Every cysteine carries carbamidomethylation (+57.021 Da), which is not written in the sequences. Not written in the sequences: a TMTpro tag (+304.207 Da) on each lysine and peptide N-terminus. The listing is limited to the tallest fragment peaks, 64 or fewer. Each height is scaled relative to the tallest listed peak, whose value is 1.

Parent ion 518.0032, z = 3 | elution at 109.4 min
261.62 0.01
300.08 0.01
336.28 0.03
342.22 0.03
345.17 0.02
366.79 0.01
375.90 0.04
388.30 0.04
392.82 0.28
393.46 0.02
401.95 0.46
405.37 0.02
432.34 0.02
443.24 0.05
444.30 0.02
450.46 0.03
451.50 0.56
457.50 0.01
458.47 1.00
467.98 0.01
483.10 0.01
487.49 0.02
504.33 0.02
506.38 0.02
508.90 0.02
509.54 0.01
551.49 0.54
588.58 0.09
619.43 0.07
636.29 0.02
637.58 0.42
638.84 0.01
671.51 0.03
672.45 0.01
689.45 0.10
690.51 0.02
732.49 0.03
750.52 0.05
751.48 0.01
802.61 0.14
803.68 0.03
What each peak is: 451.50 -> y(1) +K, 637.58 -> y(3) +DA, 750.52 -> y(4) +L, 375.90 -> y(4)++, 588.58 -> b(3) +ALV, 689.45 -> b(4) +T, 802.61 -> b(5) +L, 401.95 -> b(5)++, 458.47 -> b(6)++ +L, 551.49 -> b(8)++ +DA, 619.43 -> y(3)-H2O, 732.49 -> y(4)-H2O, 671.51 -> b(4)-H2O, 336.28 -> b(4)-H2O++, 392.82 -> b(5)-H2O++, 672.45 -> b(4)-H2O isotope, 690.51 -> b(4) isotope, 751.48 -> y(4) isotope, 803.68 -> b(5) isotope
Putative peptide: ALVTLLDAK [confident, 99%]
Theoretical neutral mass: 1550.9893 Da
Mass error: -1.0 ppm
Share of listed intensity explained: 90%
Source protein: Protein phosphatase 1F (Ppm1f, Q8CGA0)
Residues: 112-120
Taxon: Mus musculus
Neutral mass: 1550.988 Da
Residues the ladder does not order: A1-V3, D7-A8

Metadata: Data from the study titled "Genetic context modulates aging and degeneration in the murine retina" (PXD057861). Material from Mus musculus was analysed. Conditions of this sample: material: retina; mixed conditions: nine mouse strains at 4, 12 and 18 months, both sexes, plus pooled carrier channel. Protein digestion was performed with trypsin. Recorded with CID fragmentation (instrument: Orbitrap Eclipse). Fragment masses are of low resolution, good to about 0.5 m/z.